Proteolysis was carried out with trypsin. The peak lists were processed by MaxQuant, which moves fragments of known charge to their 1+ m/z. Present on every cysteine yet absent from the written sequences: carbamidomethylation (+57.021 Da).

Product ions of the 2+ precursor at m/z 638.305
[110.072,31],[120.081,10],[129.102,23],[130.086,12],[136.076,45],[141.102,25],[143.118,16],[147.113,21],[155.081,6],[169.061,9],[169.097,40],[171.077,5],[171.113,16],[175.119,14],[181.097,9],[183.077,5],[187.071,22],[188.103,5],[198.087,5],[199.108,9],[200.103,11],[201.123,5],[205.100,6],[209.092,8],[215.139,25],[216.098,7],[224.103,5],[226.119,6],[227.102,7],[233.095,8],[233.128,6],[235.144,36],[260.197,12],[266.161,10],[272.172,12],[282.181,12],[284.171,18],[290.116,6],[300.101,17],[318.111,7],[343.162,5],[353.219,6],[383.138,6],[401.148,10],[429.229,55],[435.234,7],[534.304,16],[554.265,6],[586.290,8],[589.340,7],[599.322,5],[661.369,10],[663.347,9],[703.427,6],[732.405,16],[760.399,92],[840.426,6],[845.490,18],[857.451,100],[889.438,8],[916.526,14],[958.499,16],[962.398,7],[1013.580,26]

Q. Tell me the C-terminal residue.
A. That is arginine (R).

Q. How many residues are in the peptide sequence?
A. 11 residues in total.

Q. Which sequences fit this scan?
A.
1. EGMTPPEVYPR | 99%

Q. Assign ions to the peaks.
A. 857.451 = y7, 760.399 = y6, 429.229 = y7++, 136.076 = imm(Y), 187.071 = b2, 300.101 = b3-H2O, 534.304 = y4, 958.499 = y8, 171.113 = int TP-CO, 175.119 = y1, 272.172 = y2, 401.148 = b4-H2O, 663.347 = y5, 169.061 = b2-H2O, 199.108 = int TP, 181.097 = int TP-H2O, 233.095 = int MT, 209.092 = int PE-H2O, 586.290 = int PPEVY, 227.102 = int PE, 318.111 = b3, 435.234 = y3, 205.100 = int MT-CO, 290.116 = a3, 840.426 = y7-NH3

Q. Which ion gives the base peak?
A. What appears at m/z 857.451 is y7, namely the last 7 residues (PPEVYPR), charge 1+.